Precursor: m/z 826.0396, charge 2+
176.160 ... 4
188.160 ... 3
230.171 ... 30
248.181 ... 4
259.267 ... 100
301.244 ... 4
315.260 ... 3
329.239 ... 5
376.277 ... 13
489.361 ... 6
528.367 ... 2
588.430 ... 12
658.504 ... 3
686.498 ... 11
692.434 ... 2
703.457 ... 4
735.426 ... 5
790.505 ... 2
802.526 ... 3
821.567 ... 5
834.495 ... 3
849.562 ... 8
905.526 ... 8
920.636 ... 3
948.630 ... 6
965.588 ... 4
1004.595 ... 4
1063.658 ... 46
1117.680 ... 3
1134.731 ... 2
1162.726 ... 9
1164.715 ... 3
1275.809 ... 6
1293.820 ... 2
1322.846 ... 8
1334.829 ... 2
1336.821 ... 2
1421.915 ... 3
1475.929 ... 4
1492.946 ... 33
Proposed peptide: [+229.1629]-VK[+229.1629]YVDVIK[+229.1629] (0.99)
Mods: a TMT 6/10/11-plex tag on the N-terminus, a TMT 6/10/11-plex tag on K2 and a TMT 6/10/11-plex tag on K8 | Elemental formula: C70[13C]12H138N13[15N]3O18 | Calculated monoisotopic mass: 1650.0689 Da | Precursor error: -2.6 ppm | Cleavages seen: 7 of 7 | Precursor neutral mass: 1650.065 Da | Residues the ladder does not order: none
Labelled peaks:
tag ion 230.171
a1 301.244
b1 329.239
y1 376.277
y2 489.361
y3 588.430
a2 658.504
b2 686.498
y4 703.457
int(K[+229.1629]YVD) 735.426
y5 802.526
a3 821.567
b3 849.562
a4 920.636
b4 948.630
y6 965.588
b5 1063.658
a6 1134.731
b6 1162.726
b7 1275.809
y7 1322.846

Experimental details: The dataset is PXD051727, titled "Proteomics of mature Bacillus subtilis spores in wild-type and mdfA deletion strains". The sample was sourced from Bacillus subtilis PY79. Experimental condition: strain: PY79; material: mature spores; extract: high pH reversed-phase peptide fraction; fraction: 6. Enzyme used for proteolysis: trypsin. Measurements were performed with Orbitrap Fusion as the instrument.